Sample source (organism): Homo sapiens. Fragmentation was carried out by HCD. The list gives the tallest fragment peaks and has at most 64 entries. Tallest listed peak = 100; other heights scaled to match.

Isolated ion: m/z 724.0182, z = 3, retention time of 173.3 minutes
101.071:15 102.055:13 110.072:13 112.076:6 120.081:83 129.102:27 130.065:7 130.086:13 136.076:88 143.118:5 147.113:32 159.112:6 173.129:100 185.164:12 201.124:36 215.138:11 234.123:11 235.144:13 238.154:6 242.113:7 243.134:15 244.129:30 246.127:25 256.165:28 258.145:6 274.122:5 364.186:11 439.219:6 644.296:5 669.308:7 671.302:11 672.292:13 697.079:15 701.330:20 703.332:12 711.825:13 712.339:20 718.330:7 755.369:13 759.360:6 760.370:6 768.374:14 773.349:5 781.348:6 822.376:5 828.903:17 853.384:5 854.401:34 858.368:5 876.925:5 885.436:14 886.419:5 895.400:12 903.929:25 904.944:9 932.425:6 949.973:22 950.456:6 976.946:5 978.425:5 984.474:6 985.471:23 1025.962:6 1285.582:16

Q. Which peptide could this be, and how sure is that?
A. SLYVGDLHSDVTEAMLYEK
Confidence in the match: 99%

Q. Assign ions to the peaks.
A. 102.055 immonium E | 110.072 immonium H | 129.102 y1-H2O | 130.086 y1-NH3 | 136.076 immonium Y | 147.113 y1 | 173.129 a2 | 201.124 b2 | 258.145 y2-H2O | 364.186 b3 | 439.219 y3 | 703.332 y12-NH3²⁺ | 711.825 y12²⁺ | 718.330 parent-NH3³⁺ | 759.360 y13-H2O²⁺ | 768.374 y13²⁺ | 854.401 y15²⁺ | 885.436 b8 | 903.929 y16²⁺ | 976.946 y17-NH3²⁺ | 984.474 y8 | 985.471 y17²⁺ | 1285.582 y11